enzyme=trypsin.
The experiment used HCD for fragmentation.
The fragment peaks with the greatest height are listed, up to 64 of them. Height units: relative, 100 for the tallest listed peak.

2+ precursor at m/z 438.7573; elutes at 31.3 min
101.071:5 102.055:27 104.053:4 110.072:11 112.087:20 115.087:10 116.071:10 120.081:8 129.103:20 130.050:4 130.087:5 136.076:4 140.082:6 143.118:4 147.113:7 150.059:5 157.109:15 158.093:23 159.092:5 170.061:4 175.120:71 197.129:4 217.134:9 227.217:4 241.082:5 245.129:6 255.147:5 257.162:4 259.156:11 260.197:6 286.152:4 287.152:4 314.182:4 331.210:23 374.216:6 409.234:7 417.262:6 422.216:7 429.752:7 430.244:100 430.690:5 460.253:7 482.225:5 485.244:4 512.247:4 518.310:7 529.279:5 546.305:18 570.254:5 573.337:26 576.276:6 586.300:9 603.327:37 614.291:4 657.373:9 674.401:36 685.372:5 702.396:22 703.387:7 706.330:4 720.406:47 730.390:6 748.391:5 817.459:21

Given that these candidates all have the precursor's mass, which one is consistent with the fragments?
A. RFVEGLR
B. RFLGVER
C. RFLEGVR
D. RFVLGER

Select C (RFLEGVR). How many b and y ions does each candidate match? 4 for A, 6 for B, 9 for C and 4 for D.

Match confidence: high, 99%
Peak labels: 102.055 is immonium E | 112.087 is immonium R-17 | 120.081 is immonium F | 157.109 is y1-18 | 158.093 is y1-17 | 175.120 is y1 | 257.162 is y2-17 | 287.152 is b2-17 | 314.182 is y3-17 | 331.210 is y3 | 417.262 is b3 | 429.752 is precursor-18^2+ | 430.244 is precursor-17^2+ | 460.253 is y4 | 518.310 is a4 | 529.279 is b4-17 | 546.305 is b4 | 573.337 is y5 | 586.300 is b5-17 | 603.327 is b5 | 674.401 is a6 | 685.372 is b6-17 | 702.396 is b6 | 720.406 is y6